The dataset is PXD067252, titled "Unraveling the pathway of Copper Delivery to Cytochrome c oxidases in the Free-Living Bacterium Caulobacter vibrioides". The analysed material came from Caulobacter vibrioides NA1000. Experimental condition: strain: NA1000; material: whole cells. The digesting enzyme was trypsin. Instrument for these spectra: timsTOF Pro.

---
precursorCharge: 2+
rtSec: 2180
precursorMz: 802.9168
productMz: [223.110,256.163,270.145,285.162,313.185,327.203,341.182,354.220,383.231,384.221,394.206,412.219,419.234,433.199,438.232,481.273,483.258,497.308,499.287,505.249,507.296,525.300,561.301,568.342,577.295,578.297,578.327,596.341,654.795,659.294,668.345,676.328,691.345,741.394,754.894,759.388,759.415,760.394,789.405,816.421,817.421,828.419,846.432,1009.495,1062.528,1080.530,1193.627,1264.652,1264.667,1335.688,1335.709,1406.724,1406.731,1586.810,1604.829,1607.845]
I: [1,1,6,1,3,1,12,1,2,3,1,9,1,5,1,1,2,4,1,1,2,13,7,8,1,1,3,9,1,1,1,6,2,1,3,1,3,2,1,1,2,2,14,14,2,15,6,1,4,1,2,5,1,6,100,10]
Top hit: PTAAALAYGLDKNDGK
Confidence: 0.99
Modifications: none
Chemical formula: C70H113N19O24
Explained intensity: 84%
Bonds covered: 11 of 15
Organism: Caulobacter vibrioides
Observed mass: 1603.819 Da
Peak annotations:
m/z 256.163: AAL internal
m/z 270.145: b3
m/z 313.185: a4
m/z 327.203: AAAL internal
m/z 341.182: b4
m/z 384.221: a5
m/z 394.206: b5-H2O
m/z 412.219: b5
m/z 433.199: y4
m/z 497.308: a6
m/z 505.249: y9++
m/z 507.296: b6-H2O
m/z 525.300: b6
m/z 561.301: y5
m/z 568.342: a7
m/z 578.297: b12-NH3++
m/z 578.327: b7-H2O
m/z 596.341: b7
m/z 659.294: y6-NH3
m/z 668.345: y13++
m/z 676.328: y6
m/z 741.394: b8-H2O
m/z 759.415: b8
m/z 789.405: y7
m/z 816.421: b9
m/z 828.419: y8-H2O
m/z 846.432: y8
m/z 1009.495: y9
m/z 1062.528: y10-H2O
m/z 1080.530: y10
m/z 1193.627: y11
m/z 1264.652: y12
m/z 1335.688: y13
m/z 1406.724: y14
m/z 1604.829: p